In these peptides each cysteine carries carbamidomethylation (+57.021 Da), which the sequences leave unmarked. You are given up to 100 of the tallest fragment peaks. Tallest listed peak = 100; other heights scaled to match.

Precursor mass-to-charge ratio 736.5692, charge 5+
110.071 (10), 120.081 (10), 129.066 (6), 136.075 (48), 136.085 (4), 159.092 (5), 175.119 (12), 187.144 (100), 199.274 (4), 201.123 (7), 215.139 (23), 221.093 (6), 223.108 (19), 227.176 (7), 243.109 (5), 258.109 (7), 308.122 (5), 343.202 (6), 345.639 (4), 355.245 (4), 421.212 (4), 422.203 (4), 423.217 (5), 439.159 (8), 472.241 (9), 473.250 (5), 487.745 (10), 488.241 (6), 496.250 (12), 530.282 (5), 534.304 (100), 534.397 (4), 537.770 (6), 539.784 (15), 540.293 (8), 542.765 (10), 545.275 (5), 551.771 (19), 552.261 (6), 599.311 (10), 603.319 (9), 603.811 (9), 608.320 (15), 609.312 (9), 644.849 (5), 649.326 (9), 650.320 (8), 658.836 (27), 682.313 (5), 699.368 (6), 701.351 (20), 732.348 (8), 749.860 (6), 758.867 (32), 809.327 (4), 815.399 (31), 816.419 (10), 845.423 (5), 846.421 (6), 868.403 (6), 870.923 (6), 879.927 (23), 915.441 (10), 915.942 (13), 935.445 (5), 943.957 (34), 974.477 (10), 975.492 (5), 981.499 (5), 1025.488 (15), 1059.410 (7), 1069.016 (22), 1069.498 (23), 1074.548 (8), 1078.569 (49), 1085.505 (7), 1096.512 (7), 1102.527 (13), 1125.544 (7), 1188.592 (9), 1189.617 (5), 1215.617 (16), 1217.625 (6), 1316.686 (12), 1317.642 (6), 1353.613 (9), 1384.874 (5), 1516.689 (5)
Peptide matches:
- TIQELDRFANQILSYGAELDADHPGFKDPVYR [secure, 99%]
PTMs: none; Chemical formula: C165H248N44O52; Mass error: -0.5 ppm; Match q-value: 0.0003; Protein match: Phenylalanine-4-hydroxylase (PAH, P00439); Residues the ladder does not order: T1-I2, L5-A9, A21-D22, G25-K27, P29-Y31
Marked peaks:
- 175.119: y1
- 534.304: y4
- 649.326: y5
- 981.499: y8
- 1078.569: y9
- 539.784: y9^2
- 1215.617: y10
- 608.320: y10^2
- 701.351: y12^2
- 1516.689: y13
- 758.867: y13^2
- 815.399: y14^2
- 879.927: y15^2
- 915.441: y16^2
- 943.957: y17^2
- 1025.488: y18^2
- 1069.016: y19^2
- 1125.544: y20^2
- 215.139: b2
- 343.202: b3
- 472.241: b4
- 1074.548: b9
- 1188.592: b10
- 658.836: b11^2
- 599.311: y10-H2O^2
- 749.860: y13-H2O^2
- 870.923: y15-H2O^2
- 935.445: y17-NH3^2
- 650.320: b11-NH3^2
- 187.144: a2
- 129.066: internal GA
- 201.123: internal LS
- 221.093: internal YG
- 227.176: internal IL
- 243.109: internal NQ
- 258.109: internal QE
- 308.122: internal SYG
- 439.159: internal DADH
- 545.275: internal PGFKD
- 110.071: H immonium
- 120.081: F immonium
- 136.075: Y immonium
- 915.942: y16^2 M+1

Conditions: Material from Homo sapiens was analysed. The sample: material: urine; method: Orbitrap Exploris 480, FAIMS 3 compensation voltages, 180 min gradient. Digestion enzyme: trypsin. Precursor fragmentation: HCD.